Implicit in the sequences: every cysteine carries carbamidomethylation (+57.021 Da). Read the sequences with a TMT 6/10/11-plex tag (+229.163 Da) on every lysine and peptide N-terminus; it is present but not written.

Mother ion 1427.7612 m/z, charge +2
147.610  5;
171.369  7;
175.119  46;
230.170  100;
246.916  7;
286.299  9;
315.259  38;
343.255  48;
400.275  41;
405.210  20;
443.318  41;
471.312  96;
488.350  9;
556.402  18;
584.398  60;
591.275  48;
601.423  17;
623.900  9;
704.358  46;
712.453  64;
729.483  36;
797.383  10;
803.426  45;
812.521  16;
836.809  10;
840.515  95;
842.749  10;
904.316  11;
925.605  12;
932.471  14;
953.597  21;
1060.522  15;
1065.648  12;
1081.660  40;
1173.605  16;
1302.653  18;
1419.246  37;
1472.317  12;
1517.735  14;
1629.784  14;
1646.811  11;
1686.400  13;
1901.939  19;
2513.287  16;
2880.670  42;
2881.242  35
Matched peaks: y1+ at 175.12 | y3+ at 405.21 | y5+ at 591.28 | y6+ at 704.36 | y7+ at 803.43 | y8+ at 932.47 | y9+ at 1060.52 | y10+ at 1173.61 | y11+ at 1302.65 | y13+ at 1517.74 | b1+ at 343.26 | b2+ at 400.28 | b3+ at 471.31 | b4+ at 584.40 | b5+ at 712.45 | b6+ at 840.52 | b7+ at 953.60 | b8+ at 1081.66 | a1+ at 315.26 | a3+ at 443.32 | a4+ at 556.40 | a6+ at 812.52 | a7+ at 925.61 | prec-NH3++ at 1419.25 | whole tag at 230.17
Assignment: LGALQQLQQQSQELQEVLGETER
ID confidence: 99%
Modified residues: only the fixed ones
Elemental formula: C118[13C]4H205N34[15N]O43
Theoretical neutral mass: 2853.5035 Da
Precursor mass error: +1.5 ppm
Share of listed intensity explained: 76%
Protein's organism: Homo sapiens
Precursor neutral mass: 2853.508 Da
Stretches of unproven order: S11-Q12, G19-E20, T21-E22

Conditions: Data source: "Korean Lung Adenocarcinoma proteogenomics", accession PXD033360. Sample source (organism): Homo sapiens. Sample details: material: lung tissue; clinical group: never-smoker lung adenocarcinoma without EGFR or ALK alteration; extract: tryptic peptides, high-pH reversed-phase fraction, global proteome; fraction: 22. Proteins were cut into peptides with trypsin. Note that the data were acquired on Q Exactive with HCD fragmentation.